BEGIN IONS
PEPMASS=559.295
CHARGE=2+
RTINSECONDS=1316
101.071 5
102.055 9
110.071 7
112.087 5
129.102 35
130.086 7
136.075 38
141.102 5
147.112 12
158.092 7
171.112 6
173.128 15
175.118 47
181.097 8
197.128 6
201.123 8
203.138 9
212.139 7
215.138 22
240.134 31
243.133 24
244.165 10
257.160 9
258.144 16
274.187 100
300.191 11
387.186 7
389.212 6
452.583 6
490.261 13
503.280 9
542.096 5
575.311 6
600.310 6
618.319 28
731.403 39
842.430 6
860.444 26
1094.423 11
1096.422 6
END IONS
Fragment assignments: y1 175.118, y2 274.187, y3 389.212, y4 490.261, y5 618.319, y6 731.403, y7 860.444, b3 258.144, b4 387.186, y1-17 158.092, y2-17 257.160, y5-18 600.310, y7-18 842.430, b3-18 240.134, int. SL-28 173.128, int. SL 201.123, int. LE-28 215.138, int. LE 243.133, imm. Q 101.071, imm. E 102.055, imm. R-17 112.087
Sequences that fit:
  GSLELQTDVR (99%)
Calculated monoisotopic mass: 1116.5775 Da | Bond coverage: 7 of 9 | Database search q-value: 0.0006 | Stretches of unproven order: G1-L3

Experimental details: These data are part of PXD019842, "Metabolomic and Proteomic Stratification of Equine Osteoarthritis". The sample under study is from Equus caballus. Recorded for this sample: material: synovial fluid; extract: ProteoMiner depleted. Protein cleavage by trypsin. Run on Q Exactive.